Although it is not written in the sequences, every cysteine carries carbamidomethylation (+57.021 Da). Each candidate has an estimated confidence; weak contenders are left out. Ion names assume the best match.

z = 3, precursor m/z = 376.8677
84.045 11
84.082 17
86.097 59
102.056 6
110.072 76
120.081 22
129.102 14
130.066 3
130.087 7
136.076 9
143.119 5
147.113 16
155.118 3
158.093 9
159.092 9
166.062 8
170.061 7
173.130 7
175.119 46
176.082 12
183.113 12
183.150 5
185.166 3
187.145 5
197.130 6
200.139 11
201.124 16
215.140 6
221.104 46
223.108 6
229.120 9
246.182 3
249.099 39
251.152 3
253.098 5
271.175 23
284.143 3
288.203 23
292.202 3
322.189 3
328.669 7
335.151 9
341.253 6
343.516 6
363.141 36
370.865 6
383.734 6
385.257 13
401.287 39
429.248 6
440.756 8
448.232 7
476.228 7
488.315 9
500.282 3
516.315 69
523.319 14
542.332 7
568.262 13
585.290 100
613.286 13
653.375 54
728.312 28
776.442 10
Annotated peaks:
- y1, 175.119
- y2, 288.203
- y3, 401.287
- y4, 516.315
- y5, 653.375
- y6^2, 383.734
- y7^2, 440.756
- b2, 249.099
- b3, 363.141
- b4, 476.228
- b5, 613.286
- b6, 728.312
- y1-17, 158.093
- y2-17, 271.175
- y8-18^2, 500.282
- a1, 84.045
- a2, 221.104
- a3, 335.151
- a4, 448.232
- a5, 585.290
- precursor-18^3, 370.865
- internal DI-28, 201.124
- internal DI, 229.120
- internal LH, 251.152
- imm. L/I, 86.097
- imm. H, 110.072
Candidate peptides:
* [-17.0265]-QHNLHDILR (99%)
Chemical formula: C49H77N17O14 | Calculated mass: 1127.5836 Da | Precursor error: -2.1 ppm | Intensity explained: 71% | Bonds covered: 7 of 8 | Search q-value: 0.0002 | Protein's organism: Sordaria macrospora | Neutral mass: 1127.581 Da

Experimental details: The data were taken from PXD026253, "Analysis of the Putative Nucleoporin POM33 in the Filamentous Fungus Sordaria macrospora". The analysed material came from Sordaria macrospora. Sample details: material: mycelium; medium: biomalt maize medium (BMM), liquid; time: 3 days growth; extract: anti-TagRFP-T pulldown, in-gel tryptic digest. Digestion protease: trypsin. Data acquired on Q Exactive HF. Peaks come from MaxQuant's processed lists, in which most multiply charged fragments are given as 1+.